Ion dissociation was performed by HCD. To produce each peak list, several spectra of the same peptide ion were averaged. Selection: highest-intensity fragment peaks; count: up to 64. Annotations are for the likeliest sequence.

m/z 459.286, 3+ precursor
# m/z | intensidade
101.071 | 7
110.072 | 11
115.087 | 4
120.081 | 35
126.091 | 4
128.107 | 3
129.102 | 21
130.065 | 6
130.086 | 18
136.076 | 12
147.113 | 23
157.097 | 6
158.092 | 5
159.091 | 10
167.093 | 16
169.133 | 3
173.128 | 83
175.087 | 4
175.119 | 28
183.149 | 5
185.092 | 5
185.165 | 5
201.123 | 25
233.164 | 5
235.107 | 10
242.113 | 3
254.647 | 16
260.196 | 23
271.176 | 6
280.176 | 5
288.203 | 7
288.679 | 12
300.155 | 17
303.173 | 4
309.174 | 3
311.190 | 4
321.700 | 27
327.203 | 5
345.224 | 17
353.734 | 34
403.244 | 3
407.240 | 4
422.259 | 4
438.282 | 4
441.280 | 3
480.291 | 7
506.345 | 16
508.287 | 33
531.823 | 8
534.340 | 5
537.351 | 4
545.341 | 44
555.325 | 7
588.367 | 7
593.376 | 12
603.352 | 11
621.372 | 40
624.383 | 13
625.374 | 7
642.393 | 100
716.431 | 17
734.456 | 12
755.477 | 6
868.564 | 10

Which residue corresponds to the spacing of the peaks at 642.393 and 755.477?
Gap 113.084: leucine or isoleucine (L/I), residue mass 113.084.

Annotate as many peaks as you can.
175.119 y1
288.203 y2
545.341 y5
642.393 y6
321.700 y6²⁺
755.477 y7
868.564 y8
531.823 y9²⁺
588.367 y10²⁺
201.123 b2
508.287 b4
254.647 b4²⁺
621.372 b5
311.190 b5²⁺
734.456 b6
158.092 y1-NH3
271.176 y2-NH3
441.280 y4-NH3
624.383 y6-H2O
173.128 a2
480.291 a4
593.376 a5
157.097 PS-CO internal
185.092 PS internal
242.113 PSG internal
407.240 VLH(cam) internal
534.340 LH(cam)LI internal
110.072 H immonium

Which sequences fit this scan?
TVLH(cam)LIPSGILR [0.99]

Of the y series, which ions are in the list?
y1, y2, y5, y6, y7, y8, y9 and y10.

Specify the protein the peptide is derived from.
Adenylosuccinate synthetase (purA, P0A7D4), residues 51 to 62.